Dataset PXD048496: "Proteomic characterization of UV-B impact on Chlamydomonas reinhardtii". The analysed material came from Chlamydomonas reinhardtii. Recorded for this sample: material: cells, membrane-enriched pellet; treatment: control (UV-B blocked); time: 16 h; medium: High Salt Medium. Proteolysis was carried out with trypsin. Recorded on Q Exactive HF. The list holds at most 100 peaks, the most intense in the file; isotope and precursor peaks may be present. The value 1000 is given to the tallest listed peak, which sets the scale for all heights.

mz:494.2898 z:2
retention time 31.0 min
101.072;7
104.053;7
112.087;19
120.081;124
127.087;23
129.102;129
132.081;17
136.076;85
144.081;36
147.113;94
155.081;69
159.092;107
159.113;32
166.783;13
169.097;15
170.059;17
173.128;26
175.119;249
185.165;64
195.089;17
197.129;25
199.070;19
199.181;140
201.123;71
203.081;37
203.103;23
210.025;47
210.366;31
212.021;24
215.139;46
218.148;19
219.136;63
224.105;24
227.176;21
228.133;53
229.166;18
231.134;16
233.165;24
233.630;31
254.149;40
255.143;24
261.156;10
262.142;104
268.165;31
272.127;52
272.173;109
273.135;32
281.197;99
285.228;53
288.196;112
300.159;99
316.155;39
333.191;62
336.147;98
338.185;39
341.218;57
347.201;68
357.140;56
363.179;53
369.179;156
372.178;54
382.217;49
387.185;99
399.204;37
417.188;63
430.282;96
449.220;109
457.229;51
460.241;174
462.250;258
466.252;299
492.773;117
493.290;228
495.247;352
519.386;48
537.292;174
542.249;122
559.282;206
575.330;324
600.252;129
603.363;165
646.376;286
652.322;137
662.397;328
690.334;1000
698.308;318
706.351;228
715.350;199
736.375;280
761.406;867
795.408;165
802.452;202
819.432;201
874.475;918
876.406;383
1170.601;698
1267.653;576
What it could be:
- ILDAISIDK (prob. 0.99)
Share of listed intensity explained: 25%
Bonds covered: 7 of 8
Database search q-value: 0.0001
Source protein: Uncharacterized protein (CHLRE_03g182450v5, A8JH65)
Protein positions: 152-160
Precursor neutral mass: 986.565 Da
Order not fixed by the main ion series: S6-I7
Peaks accounted for: 129.102: y1-H2O+, 147.113: y1+, 199.181: a2+, 227.176: b2+, 262.142: y2+, 387.185: internal-DAIS, 462.250: y4+, 575.330: y5+, 646.376: y6+, 761.406: y7+, 874.475: y8+